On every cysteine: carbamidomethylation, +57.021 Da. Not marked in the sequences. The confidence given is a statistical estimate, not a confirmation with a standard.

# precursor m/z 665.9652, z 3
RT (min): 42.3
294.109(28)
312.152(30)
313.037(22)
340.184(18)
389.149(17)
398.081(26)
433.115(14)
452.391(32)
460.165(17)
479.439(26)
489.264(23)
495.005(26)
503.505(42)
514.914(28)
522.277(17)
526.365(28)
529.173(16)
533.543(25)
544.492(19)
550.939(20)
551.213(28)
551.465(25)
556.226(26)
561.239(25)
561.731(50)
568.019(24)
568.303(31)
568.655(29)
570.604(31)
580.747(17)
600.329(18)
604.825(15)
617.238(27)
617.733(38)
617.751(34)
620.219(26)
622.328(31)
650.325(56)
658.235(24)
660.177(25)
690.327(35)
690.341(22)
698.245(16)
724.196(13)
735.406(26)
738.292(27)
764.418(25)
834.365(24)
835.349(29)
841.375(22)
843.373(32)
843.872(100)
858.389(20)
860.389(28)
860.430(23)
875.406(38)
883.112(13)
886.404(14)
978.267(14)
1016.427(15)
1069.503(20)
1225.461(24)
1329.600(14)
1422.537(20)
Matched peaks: 690.327 y6; 875.406 y8; 617.238 y10(2+); 738.292 y12(2+); 843.373 y14(2+); 650.325 b5; 858.389 y8-NH3; 551.213 y9-NH3(2+); 834.365 y14-H2O(2+); 860.430 b7-H2O
First choice: FYPLEIDY[Phospho]GQDEEAVK
Conf.: 90%
Calculated mass: 1994.8551 Da; Precursor mass error: +9.4 ppm; Explained intensity: 19%; Backbone bonds with an ion: 6 of 15; Protein match: Poly [ADP-ribose] polymerase 1 (PARP1, P09874); Protein positions: 638-653; Measured neutral mass: 1994.874 Da; Residues whose order the peaks leave open: F1-Y2, P3-L4, D7-Y8, G9-Q10, D11-K16

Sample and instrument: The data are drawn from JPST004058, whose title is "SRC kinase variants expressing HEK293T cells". The biological source of the sample is Homo sapiens. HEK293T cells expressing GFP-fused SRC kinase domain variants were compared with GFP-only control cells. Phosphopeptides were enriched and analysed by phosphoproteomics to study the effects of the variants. The protease used was trypsin.